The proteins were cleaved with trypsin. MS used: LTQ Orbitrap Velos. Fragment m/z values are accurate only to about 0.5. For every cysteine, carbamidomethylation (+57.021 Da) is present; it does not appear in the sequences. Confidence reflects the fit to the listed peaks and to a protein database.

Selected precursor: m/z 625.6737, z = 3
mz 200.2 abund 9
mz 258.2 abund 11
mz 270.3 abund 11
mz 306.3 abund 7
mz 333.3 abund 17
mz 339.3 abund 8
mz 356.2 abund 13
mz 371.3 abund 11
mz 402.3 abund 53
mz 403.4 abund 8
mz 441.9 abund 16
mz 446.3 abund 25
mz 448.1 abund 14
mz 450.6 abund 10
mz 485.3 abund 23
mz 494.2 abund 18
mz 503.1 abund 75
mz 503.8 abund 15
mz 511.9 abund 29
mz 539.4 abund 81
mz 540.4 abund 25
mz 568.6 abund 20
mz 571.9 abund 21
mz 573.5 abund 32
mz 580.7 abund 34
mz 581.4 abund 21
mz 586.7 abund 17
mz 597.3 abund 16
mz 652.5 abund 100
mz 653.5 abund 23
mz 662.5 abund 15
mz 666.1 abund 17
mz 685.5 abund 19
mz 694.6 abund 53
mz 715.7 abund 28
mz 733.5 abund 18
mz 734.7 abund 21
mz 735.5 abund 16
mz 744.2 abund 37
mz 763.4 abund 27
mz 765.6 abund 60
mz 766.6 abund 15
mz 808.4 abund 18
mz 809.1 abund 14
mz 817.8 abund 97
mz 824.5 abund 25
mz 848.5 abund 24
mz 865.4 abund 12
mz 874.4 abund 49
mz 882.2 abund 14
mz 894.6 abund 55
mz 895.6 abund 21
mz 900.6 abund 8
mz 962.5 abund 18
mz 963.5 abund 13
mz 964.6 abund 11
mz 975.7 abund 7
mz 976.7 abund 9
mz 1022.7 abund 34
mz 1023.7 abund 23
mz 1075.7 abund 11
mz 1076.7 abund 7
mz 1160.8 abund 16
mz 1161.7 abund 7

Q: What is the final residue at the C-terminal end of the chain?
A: R (arginine).

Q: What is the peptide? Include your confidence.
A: KIFVGGLPYHTTDASLR
Confidence: 99%
Could also be: n/a

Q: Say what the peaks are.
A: [(817.8, "y15²⁺"), (694.6, "y13²⁺"), (874.4, "y16²⁺"), (744.2, "y14²⁺"), (580.7, "y10²⁺"), (763.4, "y7"), (446.3, "y4"), (666.1, "y12²⁺"), (662.5, "y6"), (371.3, "b3-H2O"), (270.3, "y2-H2O"), (450.6, "y8²⁺"), (900.6, "y8"), (975.7, "b9")]

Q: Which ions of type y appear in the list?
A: y4, y6, y7, y8, y10, y12, y13, y14, y15 and y16.

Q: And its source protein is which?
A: RNA-binding protein 24 (RBM24, Q9BX46), residues 12 to 28 (other genes whose proteins hold it: 1).

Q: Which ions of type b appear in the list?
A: b9.